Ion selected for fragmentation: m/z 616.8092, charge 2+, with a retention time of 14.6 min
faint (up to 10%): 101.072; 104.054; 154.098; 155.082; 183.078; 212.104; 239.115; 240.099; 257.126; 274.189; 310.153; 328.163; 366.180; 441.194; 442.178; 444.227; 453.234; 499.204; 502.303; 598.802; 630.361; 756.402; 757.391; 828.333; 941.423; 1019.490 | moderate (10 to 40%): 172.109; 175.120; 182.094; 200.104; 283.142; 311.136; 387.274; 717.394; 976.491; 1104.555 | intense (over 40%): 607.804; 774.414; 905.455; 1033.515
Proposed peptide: QAGAMGSQDIVR
ID confidence: confident, 99%
PTMs: none
Explained intensity: 91%
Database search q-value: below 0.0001
Protein match: Thioredoxin (C3Y92_06075, A0A4P6HI54)
Residues: 127-138
Precursor neutral mass: 1231.604 Da
Stretches of unproven order: none
What each peak is: 101.072 a1, 104.054 immonium M, 172.109 a2, 175.120 y1, 182.094 b2-H2O, 183.078 b2-NH3, 200.104 b2, 239.115 b3-H2O, 240.099 b3-NH3, 257.126 b3, 274.189 y2, 310.153 b4-H2O, 311.136 b4-NH3, 328.163 b4, 387.274 y3, 441.194 b5-H2O, 442.178 b5-NH3, 444.227 y8-H2O++, 453.234 y8++, 499.204 b6-NH3, 502.303 y4, 607.804 prec-H2O++, 630.361 y5, 717.394 y6, 756.402 y7-H2O, 757.391 y7-NH3, 774.414 y7, 828.333 b9-H2O, 905.455 y8, 941.423 b10-H2O, 976.491 y9, 1033.515 y10, 1104.555 y11

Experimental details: Conditions of this sample: material: cells; genotype: wild type; treatment: electron donor: ethanol; dose: 20 mM; medium: sulfate basal medium with cobalt and vitamin B12; time: mid-exponential phase. The digest was prepared with trypsin. Instrument: Orbitrap Exploris 480 (fragmentation by HCD).